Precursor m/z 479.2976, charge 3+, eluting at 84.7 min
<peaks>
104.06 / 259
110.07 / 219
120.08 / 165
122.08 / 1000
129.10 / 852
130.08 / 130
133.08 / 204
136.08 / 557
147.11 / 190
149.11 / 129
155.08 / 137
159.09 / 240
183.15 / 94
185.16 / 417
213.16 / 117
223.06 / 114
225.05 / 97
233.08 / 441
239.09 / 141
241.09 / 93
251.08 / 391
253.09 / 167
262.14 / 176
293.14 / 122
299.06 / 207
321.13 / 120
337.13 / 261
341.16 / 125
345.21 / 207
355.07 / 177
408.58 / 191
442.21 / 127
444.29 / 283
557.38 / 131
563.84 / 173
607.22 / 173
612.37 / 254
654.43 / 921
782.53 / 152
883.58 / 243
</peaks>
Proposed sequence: LVPGWTKPIVIGR [99%]
Mass error: -0.1 ppm | Intensity explained: 33% | Precursor neutral mass: 1434.871 Da | Order not shown by the fragments: L1-V2, G4-W5, V10-R13
Fragment ions:
m/z 159.09: immonium W
m/z 185.16: a2
m/z 213.16: b2
m/z 341.16: int PGW
m/z 408.58: y11^3
m/z 442.21: int PGWT
m/z 444.29: y4
m/z 557.38: y5
m/z 563.84: y10^2
m/z 612.37: y11^2
m/z 654.43: y6
m/z 782.53: y7
m/z 883.58: y8

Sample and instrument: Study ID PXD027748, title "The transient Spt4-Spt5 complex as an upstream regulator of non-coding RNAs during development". This one is from Paramecium tetraurelia. Sample conditions: material: whole-cell extract; time: beginning of sexual cycle (meiosis); medium: WGP medium, then starved; extract: anti-FLAG immunoprecipitate. enzyme=trypsin. The data come from Q Exactive.